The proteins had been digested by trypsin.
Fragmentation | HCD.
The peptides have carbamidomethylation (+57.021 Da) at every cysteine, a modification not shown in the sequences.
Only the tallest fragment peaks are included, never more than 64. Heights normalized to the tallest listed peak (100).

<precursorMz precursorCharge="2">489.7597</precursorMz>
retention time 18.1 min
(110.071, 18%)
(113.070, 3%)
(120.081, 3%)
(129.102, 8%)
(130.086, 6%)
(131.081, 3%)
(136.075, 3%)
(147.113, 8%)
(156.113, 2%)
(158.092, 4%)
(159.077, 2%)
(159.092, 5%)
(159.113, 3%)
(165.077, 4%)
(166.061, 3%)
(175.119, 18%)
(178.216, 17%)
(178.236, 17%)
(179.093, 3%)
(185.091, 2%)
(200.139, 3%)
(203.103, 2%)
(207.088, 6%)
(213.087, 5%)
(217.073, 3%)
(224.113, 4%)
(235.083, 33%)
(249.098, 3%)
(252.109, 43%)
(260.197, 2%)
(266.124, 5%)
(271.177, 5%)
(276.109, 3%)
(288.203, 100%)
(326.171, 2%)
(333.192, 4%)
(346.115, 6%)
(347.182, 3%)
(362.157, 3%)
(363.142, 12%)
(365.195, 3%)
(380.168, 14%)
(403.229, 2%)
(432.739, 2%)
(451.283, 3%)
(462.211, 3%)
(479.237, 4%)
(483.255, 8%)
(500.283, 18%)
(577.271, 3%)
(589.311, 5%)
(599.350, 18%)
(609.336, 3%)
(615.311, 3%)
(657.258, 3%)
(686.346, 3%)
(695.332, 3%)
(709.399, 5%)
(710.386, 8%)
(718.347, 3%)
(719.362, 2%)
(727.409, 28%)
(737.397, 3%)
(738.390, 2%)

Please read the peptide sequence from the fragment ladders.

Taking the precursor at m/z 489.7597 with its charge of 2+, we get a neutral mass of 977.505 Da.

y ions, from the C-terminus, starting at water plus a proton (19.018):
y1 175.119: +156.101 = R
y2 288.203: +113.084 = L/I
y3 403.229: +115.026 = D
y4 500.283: +97.054 = P
y5 599.350: +99.067 = V
y6 727.409: +128.059 = Q
From the final y ion to the whole peptide (MH+): 251.10 = a gap that could be H + N

b series from the N-terminal end, starting value H+ (1.007):
b2 252.109: +251.102 = a gap that could be H + N
b3 380.168: +128.059 = Q
b4 479.237: +99.069 = V

Result: (251.102 Da)QVPDLR, incomplete where a mass is shown. Mass does not tell L from I, so L stands for either.

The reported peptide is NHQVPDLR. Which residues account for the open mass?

251.102: NH, 251.102 by calculation
The peptide's calculated mass is 977.504 Da.

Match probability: 99%
Assigned peaks:
- y1, 175.119
- y2, 288.203
- y3, 403.229
- y4, 500.283
- y5, 599.350
- y6, 727.409
- y7^2+, 432.739
- b2, 252.109
- b3, 380.168
- b4, 479.237
- y1-17, 158.092
- y2-17, 271.177
- y4-17, 483.255
- y6-18, 709.399
- y6-17, 710.386
- b2-17, 235.083
- b3-18, 362.157
- b3-17, 363.142
- b4-17, 462.211
- a2, 224.113
- internal PD-28, 185.091
- internal PD, 213.087
- internal HQ, 266.124
- internal PDL, 326.171
- internal HQV, 365.195
- imm H, 110.071